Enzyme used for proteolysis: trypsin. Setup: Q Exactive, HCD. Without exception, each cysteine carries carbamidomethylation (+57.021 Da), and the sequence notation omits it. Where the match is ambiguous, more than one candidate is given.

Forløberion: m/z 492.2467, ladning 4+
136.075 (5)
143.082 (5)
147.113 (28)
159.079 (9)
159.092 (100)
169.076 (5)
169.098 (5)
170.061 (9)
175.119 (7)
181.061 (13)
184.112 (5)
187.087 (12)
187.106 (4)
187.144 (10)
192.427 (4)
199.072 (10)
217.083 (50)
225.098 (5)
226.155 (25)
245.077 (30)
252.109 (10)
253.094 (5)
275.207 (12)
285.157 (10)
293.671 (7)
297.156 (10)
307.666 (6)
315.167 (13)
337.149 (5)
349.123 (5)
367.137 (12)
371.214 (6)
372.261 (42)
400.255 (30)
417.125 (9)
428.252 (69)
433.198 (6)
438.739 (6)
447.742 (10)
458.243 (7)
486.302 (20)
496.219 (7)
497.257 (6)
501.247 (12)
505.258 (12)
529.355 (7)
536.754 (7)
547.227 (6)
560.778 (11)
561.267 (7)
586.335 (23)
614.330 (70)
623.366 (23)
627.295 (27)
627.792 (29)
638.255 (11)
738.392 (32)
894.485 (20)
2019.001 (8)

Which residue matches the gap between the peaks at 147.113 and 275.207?
The residue matching the gap of 128.094 is lysine (K), residue mass 128.095.

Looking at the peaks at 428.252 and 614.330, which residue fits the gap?
It works out to 186.078, which fits tryptophan (W) (residue mass 186.079).

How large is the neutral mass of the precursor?
Computed: 1964.958 Da. Method: (m/z − 1.00728) × 4.

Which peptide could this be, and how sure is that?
{"KGEIWVDEDGVDHNPKK": 0.99}

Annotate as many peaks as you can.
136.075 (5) ?
143.082 (5) ?
147.113 (28) y(1)
159.079 (9) ?
159.092 (100) immonium W
169.076 (5) ?
169.098 (5) b(2)-NH3
170.061 (9) ?
175.119 (7) ?
181.061 (13) ?
184.112 (5) ?
187.087 (12) ?
187.106 (4) ?
187.144 (10) ?
192.427 (4) ?
199.072 (10) ?
217.083 (50) int(DE-CO)
225.098 (5) int(DH-CO)
226.155 (25) int(PK)
245.077 (30) int(DE)
252.109 (10) int(HN)
253.094 (5) int(DH)
275.207 (12) y(2)
285.157 (10) ?
293.671 (7) ?
297.156 (10) b(3)-H2O
307.666 (6) b(5)^2
315.167 (13) b(3)
337.149 (5) ?
349.123 (5) ?
367.137 (12) int(DHN)
371.214 (6) ?
372.261 (42) y(3)
400.255 (30) a(4)
417.125 (9) int(DEDG)
428.252 (69) b(4)
433.198 (6) ?
438.739 (6) y(8)-H2O^2
447.742 (10) y(8)^2
458.243 (7) ?
486.302 (20) y(4)
496.219 (7) ?
497.257 (6) ?
501.247 (12) ?
505.258 (12) y(9)^2
529.355 (7) ?
536.754 (7) b(9)^2
547.227 (6) ?
560.778 (11) y(10)-H2O^2
561.267 (7) y(10)-NH3^2
586.335 (23) a(5)
614.330 (70) b(5)
623.366 (23) y(5)
627.295 (27) y(11)^2
627.792 (29) y(11)^2 13C
638.255 (11) ?
738.392 (32) y(6)
894.485 (20) y(8)
2019.001 (8) ?

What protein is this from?
Uncharacterized protein (LOC106564722, A0A1S3L6B1), residues 260 to 276.

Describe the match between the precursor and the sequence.
By calculation the m/z is 492.2471, which means an error of -0.8 ppm.